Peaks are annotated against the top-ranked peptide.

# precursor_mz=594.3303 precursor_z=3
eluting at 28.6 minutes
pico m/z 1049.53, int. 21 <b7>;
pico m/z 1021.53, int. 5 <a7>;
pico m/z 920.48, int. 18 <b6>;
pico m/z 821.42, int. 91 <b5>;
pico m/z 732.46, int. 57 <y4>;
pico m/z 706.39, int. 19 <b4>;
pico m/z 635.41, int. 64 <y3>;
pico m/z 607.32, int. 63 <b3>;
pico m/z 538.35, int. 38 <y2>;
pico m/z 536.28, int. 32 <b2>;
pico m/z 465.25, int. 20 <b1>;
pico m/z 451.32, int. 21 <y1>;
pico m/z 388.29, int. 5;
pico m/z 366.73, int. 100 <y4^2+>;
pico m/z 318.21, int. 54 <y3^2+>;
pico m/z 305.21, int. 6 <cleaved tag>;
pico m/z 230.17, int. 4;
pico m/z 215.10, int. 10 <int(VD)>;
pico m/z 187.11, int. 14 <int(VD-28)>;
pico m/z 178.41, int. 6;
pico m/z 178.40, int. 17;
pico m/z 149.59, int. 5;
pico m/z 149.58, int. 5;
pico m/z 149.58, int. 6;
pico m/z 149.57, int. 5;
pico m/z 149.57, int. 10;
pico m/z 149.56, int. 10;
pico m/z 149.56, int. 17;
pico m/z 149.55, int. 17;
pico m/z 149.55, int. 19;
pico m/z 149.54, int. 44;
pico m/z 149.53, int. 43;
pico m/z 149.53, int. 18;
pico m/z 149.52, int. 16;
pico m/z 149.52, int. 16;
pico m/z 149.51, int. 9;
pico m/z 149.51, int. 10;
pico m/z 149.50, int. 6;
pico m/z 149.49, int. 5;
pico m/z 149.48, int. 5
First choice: [TMTpro]-C[Carbamidomethyl]AAVDVEPPSK[TMTpro] - secure, 99%
Modifications: a TMTpro tag on the N-terminus, carbamidomethylation on C1 and a TMTpro tag on K11
Chemical formula: C65[13C]14H131N15[15N]4O24S
Calculated monoisotopic mass: 1779.9686 Da
Mass error: +0.3 ppm
Bond coverage: 10 of 10
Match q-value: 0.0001
Protein: Spliceosome associated factor 3, U4/U6 recycling protein (SART3, Q15020)
Location: 670-680
Species: Homo sapiens
Order not shown by the fragments: none

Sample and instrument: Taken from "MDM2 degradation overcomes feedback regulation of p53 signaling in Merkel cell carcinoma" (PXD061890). Biological source: Homo sapiens. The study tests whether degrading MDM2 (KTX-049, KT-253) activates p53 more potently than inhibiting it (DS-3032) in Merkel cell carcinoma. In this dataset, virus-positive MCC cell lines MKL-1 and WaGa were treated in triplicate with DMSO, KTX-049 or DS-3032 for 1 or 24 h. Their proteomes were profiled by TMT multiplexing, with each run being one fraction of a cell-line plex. Protease used: trypsin. MS instrument: Orbitrap Fusion Lumos | fragmentation: HCD.